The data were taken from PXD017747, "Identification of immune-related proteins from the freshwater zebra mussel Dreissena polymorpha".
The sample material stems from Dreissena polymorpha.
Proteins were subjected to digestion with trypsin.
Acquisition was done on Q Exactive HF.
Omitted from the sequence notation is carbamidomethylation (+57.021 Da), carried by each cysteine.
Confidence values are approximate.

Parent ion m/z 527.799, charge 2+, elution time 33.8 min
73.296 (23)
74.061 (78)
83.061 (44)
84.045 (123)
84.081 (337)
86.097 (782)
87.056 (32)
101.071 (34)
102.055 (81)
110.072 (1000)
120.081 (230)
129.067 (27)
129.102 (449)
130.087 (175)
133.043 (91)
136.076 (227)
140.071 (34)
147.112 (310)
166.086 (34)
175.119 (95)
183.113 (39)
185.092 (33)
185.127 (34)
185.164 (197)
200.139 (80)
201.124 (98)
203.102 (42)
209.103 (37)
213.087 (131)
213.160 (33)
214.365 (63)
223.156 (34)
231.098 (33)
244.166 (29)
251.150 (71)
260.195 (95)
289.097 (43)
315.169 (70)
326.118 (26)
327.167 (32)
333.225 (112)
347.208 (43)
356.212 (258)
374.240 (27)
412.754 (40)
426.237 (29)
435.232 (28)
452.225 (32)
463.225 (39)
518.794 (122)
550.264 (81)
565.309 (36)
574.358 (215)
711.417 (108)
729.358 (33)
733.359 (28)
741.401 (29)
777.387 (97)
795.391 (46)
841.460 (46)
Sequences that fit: {"ETLHSLNIK": "99%"}
Mods: none | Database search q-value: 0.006 | Measured neutral mass: 1053.583 Da | Order taken from the database: E1-T2
Assignments: imm. T (74.061), imm. E-H2O (84.045), imm. K-NH3 (84.081), imm. L/I (86.097), imm. N (87.056), a1 (102.055), imm. H (110.072), y1-H2O (129.102), y1-NH3 (130.087), y1 (147.112), internal SL-H2O (183.113), internal SL (201.124), a2 (203.102), b2-H2O (213.087), internal LH-CO (223.156), b2 (231.098), y4++ (244.166), internal LH (251.150), y2 (260.195), internal SLN (315.169), y6-H2O++ (347.208), y6++ (356.212), y3 (374.240), y7++ (412.754), internal HSLN (452.225), b4-H2O (463.225), precursor-H2O++ (518.794), b5-H2O (550.264), y5 (574.358), y6 (711.417), b7-H2O (777.387)